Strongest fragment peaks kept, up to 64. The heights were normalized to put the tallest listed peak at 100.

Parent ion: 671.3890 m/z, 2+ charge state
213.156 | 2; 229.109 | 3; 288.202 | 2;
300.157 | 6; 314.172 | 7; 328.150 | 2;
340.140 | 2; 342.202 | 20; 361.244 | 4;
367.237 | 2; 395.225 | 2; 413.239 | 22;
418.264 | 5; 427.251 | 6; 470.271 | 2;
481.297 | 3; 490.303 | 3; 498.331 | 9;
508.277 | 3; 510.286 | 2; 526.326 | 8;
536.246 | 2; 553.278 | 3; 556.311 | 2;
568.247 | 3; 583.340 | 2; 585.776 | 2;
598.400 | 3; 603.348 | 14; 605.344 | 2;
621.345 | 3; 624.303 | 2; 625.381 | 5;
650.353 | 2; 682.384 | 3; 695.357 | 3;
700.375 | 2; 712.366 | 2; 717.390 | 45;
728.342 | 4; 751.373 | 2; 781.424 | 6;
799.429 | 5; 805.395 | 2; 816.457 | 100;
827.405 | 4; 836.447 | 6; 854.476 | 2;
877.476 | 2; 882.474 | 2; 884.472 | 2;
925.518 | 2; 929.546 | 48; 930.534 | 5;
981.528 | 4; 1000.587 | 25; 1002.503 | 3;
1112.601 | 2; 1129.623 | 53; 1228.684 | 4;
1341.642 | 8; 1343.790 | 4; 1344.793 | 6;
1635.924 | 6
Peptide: LVEAIVNNAGITK
Probability: 0.50
Other contenders: IVEAIVNNAGITK [0.50]
Leucine and isoleucine cannot be told apart here.
Labelled peaks for the first candidate: b2 = 213.156 | internal VEA = 300.157 | internal EAI = 314.172 | b3 = 342.202 | y3 = 361.244 | b4-H2O = 395.225 | b4 = 413.239 | y4 = 418.264 | a5 = 498.331 | b5 = 526.326 | y11-H2O++ = 556.311 | y6 = 603.348 | b6 = 625.381 | y7-NH3 = 700.375 | y7 = 717.390 | y8-NH3 = 799.429 | y8 = 816.457 | b8-NH3 = 836.447 | y9 = 929.546 | b10 = 981.528 | y10 = 1000.587 | y11-NH3 = 1112.601 | y11 = 1129.623 | y12 = 1228.684

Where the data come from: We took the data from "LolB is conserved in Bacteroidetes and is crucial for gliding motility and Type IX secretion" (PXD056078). Sample origin: Flavobacterium johnsoniae. The digest was prepared with trypsin. Analysis was carried out on timsTOF Pro.